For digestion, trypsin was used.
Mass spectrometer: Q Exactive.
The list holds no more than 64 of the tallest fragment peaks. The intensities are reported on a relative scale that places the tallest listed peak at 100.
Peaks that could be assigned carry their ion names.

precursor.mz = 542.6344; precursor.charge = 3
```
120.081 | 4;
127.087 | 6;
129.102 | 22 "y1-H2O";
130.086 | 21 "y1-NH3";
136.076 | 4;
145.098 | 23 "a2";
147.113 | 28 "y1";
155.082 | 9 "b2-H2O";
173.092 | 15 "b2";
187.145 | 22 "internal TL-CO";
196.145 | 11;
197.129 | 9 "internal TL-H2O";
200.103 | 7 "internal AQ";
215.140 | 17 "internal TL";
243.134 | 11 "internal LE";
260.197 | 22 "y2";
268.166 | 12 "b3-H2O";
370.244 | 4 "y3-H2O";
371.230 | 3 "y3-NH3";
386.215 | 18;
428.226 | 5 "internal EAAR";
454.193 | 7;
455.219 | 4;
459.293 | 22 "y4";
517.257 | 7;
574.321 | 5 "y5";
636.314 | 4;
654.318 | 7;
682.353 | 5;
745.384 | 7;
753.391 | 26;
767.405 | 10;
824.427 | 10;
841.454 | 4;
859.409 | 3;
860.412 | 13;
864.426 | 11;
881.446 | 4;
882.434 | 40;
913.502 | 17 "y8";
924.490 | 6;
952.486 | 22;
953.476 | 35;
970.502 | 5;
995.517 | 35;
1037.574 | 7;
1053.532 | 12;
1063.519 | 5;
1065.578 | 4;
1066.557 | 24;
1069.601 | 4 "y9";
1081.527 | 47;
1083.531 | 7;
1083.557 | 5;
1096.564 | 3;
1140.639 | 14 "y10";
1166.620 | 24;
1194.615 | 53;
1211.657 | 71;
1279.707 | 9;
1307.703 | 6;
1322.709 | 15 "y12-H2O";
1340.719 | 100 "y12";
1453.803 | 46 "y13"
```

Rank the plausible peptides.
ATLEAARPEIDAQIK
Reliability: confident, 99%